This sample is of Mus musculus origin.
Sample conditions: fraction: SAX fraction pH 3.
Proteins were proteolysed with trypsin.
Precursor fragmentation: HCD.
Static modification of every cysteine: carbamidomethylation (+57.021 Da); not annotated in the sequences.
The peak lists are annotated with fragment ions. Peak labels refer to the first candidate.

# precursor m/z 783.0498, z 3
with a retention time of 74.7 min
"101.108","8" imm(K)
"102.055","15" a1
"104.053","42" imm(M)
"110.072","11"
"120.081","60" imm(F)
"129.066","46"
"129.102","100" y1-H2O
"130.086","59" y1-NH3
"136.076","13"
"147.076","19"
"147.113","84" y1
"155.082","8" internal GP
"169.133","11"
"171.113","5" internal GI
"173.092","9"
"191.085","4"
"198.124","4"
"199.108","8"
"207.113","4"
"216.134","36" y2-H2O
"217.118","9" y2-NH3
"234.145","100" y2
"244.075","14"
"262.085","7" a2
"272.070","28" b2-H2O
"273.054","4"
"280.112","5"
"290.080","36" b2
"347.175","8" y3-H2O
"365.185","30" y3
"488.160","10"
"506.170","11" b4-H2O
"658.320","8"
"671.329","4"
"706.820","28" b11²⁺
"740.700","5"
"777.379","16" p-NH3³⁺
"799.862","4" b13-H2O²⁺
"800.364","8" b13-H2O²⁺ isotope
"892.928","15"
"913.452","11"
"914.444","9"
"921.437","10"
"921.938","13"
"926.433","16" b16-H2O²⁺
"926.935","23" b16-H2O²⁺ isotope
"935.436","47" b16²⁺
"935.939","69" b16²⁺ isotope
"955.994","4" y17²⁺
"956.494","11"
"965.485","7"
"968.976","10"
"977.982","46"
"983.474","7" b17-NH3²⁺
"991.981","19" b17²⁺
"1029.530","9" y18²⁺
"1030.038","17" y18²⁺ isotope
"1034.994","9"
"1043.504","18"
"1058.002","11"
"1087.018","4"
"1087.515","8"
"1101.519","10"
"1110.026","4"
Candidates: {"ECFSVFTNRRDFGPVGIMSK": 0.90}
PTMs: only the fixed ones
Chemical formula: C103H159N29O30S2
Explained intensity: 71%
Bond coverage: 7 of 19
Observed mass: 2346.128 Da
Order not shown by the fragments: E1-C2, S4-D11, F12-G16